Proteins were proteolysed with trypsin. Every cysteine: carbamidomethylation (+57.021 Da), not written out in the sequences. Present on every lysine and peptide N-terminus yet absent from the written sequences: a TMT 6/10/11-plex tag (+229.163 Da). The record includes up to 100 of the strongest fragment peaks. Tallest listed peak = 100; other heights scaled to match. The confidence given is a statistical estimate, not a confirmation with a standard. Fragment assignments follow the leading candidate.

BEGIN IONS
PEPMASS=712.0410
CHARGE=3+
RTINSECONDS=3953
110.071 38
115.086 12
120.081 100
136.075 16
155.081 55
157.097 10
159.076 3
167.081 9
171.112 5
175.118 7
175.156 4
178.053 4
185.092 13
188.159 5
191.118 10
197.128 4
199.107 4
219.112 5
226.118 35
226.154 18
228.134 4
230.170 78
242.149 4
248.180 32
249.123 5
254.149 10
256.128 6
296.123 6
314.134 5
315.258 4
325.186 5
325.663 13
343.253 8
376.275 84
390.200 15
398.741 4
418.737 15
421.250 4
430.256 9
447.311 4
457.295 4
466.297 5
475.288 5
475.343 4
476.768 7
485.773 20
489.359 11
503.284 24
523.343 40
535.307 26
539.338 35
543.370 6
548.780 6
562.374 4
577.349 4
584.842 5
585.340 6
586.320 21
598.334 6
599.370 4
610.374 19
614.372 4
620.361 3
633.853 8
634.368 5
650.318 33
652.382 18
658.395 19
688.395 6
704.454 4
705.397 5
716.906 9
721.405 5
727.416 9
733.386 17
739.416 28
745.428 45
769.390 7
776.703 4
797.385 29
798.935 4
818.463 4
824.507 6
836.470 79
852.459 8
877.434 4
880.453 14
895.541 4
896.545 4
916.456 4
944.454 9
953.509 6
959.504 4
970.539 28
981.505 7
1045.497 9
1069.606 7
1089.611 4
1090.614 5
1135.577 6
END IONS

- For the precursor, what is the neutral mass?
  2133.101 Da, the result of (m/z minus 1.00728) times 3.

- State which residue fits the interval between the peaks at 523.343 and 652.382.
  The gap amounts to 129.039; the matching residue is glutamate (E) at residue mass 129.043.

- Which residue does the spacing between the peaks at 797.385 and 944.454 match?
  The match is phenylalanine (F): gap 147.069, residue mass 147.068.

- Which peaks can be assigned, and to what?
  376.28 y1, 523.34 y2, 652.38 y3, 739.42 y4, 836.47 y5, 418.74 y5(2+), 1089.61 y8, 390.20 b1, 503.28 b2, 650.32 b3, 797.39 b4, 944.45 b5, 1045.50 b6, 634.37 y3-18, 721.41 y4-18, 818.46 y5-18, 586.32 b3-64, 733.39 b4-64, 880.45 b5-64, 981.51 b6-64, 1135.58 b8-64, 475.29 a2, 769.39 a4, 916.46 a5, 254.15 int(PGV), 256.13 int(TPG), 296.12 int(PSE-18), 314.13 int(PSE), 120.08 F immonium, 230.17 cleaved tag, 1090.61 y8 iso1

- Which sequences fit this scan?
  CLM(+15.99)FFTPGVPSEFK (confidence 0.99)

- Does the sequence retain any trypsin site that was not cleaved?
  No.

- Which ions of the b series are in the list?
  b1, b2, b3, b4, b5 and b6.

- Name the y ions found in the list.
  y1, y2, y3, y4, y5 and y8.

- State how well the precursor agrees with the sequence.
  Error in ppm: -1.5 (calculated m/z 712.0421).